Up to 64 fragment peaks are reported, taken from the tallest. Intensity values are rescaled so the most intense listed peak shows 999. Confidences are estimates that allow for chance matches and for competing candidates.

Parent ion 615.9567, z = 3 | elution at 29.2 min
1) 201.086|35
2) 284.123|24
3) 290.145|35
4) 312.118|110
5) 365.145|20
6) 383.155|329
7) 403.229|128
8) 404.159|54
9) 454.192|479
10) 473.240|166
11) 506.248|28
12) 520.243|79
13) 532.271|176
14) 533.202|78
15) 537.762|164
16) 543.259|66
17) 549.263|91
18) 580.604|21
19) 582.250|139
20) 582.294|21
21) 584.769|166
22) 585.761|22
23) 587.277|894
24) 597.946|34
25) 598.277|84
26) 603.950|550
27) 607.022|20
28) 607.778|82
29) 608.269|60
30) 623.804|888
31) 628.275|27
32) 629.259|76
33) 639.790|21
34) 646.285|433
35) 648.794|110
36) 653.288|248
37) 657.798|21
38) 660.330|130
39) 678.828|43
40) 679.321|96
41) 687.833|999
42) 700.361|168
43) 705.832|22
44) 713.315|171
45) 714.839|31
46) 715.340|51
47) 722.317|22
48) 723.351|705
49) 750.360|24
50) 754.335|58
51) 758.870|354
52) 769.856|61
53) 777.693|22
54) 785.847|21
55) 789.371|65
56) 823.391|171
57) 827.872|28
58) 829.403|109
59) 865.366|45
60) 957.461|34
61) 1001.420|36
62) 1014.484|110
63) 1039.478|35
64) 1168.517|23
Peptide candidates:
  EAEAAQATEREQEIDR [0.99]
Modified residues: none; Chemical formula: C73H120N24O32; Theoretical neutral mass: 1844.8500 Da; Error: -1.0 ppm; Matched intensity: 67%; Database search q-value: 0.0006; Protein: Programmed cell death 7 (Pdcd7, Q3U2X6); Order not shown by the fragments: E1-A2, A7-T8, D15-R16
Ion assignments:
201.086: b2
290.145: y2
312.118: b3-H2O
383.155: b4-H2O
403.229: y3
454.192: b5-H2O
473.240: y7++
506.248: y13+++
520.243: b10-H2O++
532.271: y4
537.762: y8++
549.263: y14+++
582.250: b6-H2O
584.769: b11-H2O++
623.804: y10++
648.794: b12-H2O++
653.288: b7-H2O
657.798: b12++
660.330: y5
678.828: y11-H2O++
679.321: y11-NH3++
687.833: y11++
713.315: b13-H2O++
714.839: y12-NH3++
715.340: y12-NH3++ M+1
722.317: b13++
723.351: y12++
750.360: y13-NH3++
754.335: b8-H2O
758.870: y13++
769.856: b14-H2O++
789.371: y6
823.391: y14++
1039.478: b10-H2O
1168.517: b11-H2O

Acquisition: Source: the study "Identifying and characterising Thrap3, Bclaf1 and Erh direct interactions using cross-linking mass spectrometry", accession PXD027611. The sample comes from Mus musculus. Sample conditions: strain: mouse embryonic stem cells; material: nuclear extract; treatment: DSSO cross-linking; extract: anti-ARID1A immunoprecipitation, high-pH reversed-phase fractionated. Protein cleavage by trypsin. The mass spectrometer used was Orbitrap Fusion Lumos, with CID as the fragmentation method.